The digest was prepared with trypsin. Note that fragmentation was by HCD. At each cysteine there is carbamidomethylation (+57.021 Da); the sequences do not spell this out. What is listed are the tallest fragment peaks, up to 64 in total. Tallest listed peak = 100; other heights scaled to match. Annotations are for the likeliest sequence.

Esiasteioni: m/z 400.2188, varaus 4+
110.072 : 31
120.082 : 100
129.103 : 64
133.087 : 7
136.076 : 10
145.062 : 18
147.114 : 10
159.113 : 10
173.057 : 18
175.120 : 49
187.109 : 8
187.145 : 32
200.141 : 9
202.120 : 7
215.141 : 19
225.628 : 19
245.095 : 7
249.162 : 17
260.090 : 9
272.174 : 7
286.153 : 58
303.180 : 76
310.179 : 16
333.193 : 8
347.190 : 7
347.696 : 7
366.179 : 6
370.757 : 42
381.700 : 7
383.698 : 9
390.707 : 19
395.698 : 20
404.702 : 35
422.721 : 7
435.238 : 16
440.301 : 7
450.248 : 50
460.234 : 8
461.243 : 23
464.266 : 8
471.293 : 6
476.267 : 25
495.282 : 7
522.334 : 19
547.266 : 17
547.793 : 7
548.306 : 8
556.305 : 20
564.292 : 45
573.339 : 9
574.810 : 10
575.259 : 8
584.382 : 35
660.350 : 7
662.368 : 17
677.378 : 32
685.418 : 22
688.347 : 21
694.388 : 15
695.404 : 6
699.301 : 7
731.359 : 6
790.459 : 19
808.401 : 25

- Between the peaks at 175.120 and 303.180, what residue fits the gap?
  Spacing 128.060 -> glutamine (Q), residue mass 128.059.

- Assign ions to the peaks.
  110.07 → immonium H
120.08 → immonium F
145.06 → a2
159.11 → int. SV-CO
173.06 → b2
175.12 → y1
187.11 → int. SV
225.63 → y3++
260.09 → b3
286.15 → y2-NH3
303.18 → y2
395.70 → b8-H2O++
404.70 → b8++
435.24 → int. PSHL
450.25 → y3
461.24 → b9++
464.27 → y7++
547.27 → y4-NH3
547.79 → y9-NH3++
556.31 → y9++
564.29 → y4
574.81 → b11++
660.35 → y5-NH3
662.37 → int. PSHLLN
677.38 → y5
790.46 → y6
808.40 → b8

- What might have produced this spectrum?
  DGSVKPSHLLNFQR (very strong)

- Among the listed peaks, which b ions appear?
  b2, b3, b8, b9 and b11.

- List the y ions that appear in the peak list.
  y1, y2, y3, y4, y5, y6, y7 and y9.

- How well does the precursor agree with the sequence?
  Theoretical m/z 400.2166; mass error +5.5 ppm.